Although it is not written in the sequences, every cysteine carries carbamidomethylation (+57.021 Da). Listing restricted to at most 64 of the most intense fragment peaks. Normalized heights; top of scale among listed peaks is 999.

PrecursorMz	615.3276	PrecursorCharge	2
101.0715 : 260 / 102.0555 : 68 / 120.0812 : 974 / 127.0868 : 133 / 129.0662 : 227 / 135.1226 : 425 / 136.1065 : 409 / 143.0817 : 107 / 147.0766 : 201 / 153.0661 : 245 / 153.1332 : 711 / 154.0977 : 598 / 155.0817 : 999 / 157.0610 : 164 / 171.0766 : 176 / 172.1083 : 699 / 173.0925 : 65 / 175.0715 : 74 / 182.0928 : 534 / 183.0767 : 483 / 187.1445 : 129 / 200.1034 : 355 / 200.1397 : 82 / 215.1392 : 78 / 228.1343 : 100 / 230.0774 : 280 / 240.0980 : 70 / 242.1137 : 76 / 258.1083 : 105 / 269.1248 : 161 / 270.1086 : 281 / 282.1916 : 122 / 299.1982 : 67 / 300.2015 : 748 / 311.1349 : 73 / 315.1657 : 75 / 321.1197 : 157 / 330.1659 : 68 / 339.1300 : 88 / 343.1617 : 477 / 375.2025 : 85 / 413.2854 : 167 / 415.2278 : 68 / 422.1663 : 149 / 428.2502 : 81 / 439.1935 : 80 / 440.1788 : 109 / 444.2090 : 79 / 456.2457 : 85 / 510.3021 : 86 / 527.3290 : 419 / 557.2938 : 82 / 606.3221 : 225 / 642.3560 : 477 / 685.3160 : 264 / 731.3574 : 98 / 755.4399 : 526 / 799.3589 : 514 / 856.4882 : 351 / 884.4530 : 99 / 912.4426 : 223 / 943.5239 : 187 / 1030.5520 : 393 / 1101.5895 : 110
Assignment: QASSTLDNLFK(+6), 99%
Modified residues: a heavy SILAC label on K11
Elemental formula: C47[13C]6H86N14O19
Calculated monoisotopic mass: 1228.6395 Da
Matched intensity: 75%
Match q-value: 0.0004
Source protein: Protein S100 (S100g, Q91XG5)
Residues: 46-56
Observed mass: 1228.641 Da
Fragment ions: 153.1332 is y1 +K(+6), 300.2015 is y2 +F, 413.2854 is y3 +L, 527.3290 is y4 +N, 642.3560 is y5 +D, 755.4399 is y6 +L, 856.4882 is y7 +T, 943.5239 is y8 +S, 1030.5520 is y9 +S, 1101.5895 is y10 +A, 200.1034 is b2 +QA, 135.1226 is y1-H2O, 136.1065 is y1-NH3, 282.1916 is y2-H2O, 510.3021 is y4-NH3, 182.0928 is b2-H2O, 183.0767 is b2-NH3, 269.1248 is b3-H2O, 270.1086 is b3-NH3, 685.3160 is b7-H2O, 799.3589 is b8-H2O, 912.4426 is b9-H2O, 101.0715 is a1, 172.1083 is a2, 606.3221 is precursor-H2O^2, 147.0766 is internal SS-CO, 157.0610 is internal SS-H2O, 175.0715 is internal SS, 187.1445 is internal TL-CO, 200.1397 is internal NL-CO, 215.1392 is internal TL, 228.1343 is internal NL, 230.0774 is internal DN, 330.1659 is internal TLD, 343.1617 is internal LDN, 375.2025 is internal NLF, 444.2090 is internal TLDN, 456.2457 is internal LDNL, 120.0812 is F immonium

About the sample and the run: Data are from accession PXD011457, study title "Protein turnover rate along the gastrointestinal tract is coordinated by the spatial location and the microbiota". Sample origin: Mus musculus. Recorded for this sample: treatment: germ-free. Digestion enzyme: trypsin. Fragmentation mode: HCD.